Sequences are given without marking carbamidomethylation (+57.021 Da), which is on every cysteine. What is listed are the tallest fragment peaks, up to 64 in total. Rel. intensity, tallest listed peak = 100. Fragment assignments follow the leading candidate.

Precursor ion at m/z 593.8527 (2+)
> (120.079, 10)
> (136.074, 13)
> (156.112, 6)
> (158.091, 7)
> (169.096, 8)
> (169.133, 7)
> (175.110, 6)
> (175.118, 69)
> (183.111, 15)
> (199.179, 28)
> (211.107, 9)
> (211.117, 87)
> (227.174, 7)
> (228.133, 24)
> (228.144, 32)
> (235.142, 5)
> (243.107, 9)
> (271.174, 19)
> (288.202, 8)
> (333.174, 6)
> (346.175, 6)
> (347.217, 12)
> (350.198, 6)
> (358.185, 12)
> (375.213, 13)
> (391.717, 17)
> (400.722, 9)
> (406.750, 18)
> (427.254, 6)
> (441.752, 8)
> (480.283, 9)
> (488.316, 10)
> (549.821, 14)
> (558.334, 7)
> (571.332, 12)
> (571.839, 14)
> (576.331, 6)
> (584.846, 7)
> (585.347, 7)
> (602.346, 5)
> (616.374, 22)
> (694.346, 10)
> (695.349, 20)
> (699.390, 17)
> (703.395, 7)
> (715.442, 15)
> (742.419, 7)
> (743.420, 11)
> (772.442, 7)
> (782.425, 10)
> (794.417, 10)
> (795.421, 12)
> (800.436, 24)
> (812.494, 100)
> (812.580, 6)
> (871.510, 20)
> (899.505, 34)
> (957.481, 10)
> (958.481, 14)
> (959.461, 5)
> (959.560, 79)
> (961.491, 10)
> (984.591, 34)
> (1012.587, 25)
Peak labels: immonium F = 120.079 | y1-NH3 = 158.091 | y1 = 175.118 | b2-NH3 = 211.117 | int VQ = 228.133 | b2 = 228.144 | y2-NH3 = 271.174 | y2 = 288.202 | a3 = 347.217 | b6++ = 350.198 | b3-NH3 = 358.185 | b3 = 375.213 | b7-H2O++ = 391.717 | b7++ = 400.722 | y7++ = 406.750 | y8++ = 480.283 | y4 = 488.316 | y9-NH3++ = 549.821 | y9++ = 558.334 | b5 = 571.332 | prec-H2O++ = 584.846 | prec-H2O++ iso1 = 585.347 | y5 = 616.374 | b6 = 699.390 | y6 = 715.442 | a7 = 772.442 | b7-H2O = 782.425 | b7 = 800.436 | y7 = 812.494 | a8 = 871.510 | b8 = 899.505 | y8 = 959.560 | a9 = 984.591 | b9 = 1012.587
Hits:
* ARFPVQTVIR	confident
Calculated mass: 1185.6982 Da
Mass error: -6.2 ppm
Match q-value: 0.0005
Protein match: sulfate adenylyltransferase (Fjoh_1503, A5FJT5)
Residues: 221-230
Protein's organism: Flavobacterium johnsoniae
Order taken from the database: none

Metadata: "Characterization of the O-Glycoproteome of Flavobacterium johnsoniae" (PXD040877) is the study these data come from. Derived from Flavobacterium johnsoniae UW101. Sample conditions: strain: UW101; material: soluble fraction; extract: SDS-PAGE gel bands, trypsin digest. The protein sample was treated with trypsin for digestion. Instrument of acquisition: Orbitrap Fusion Lumos.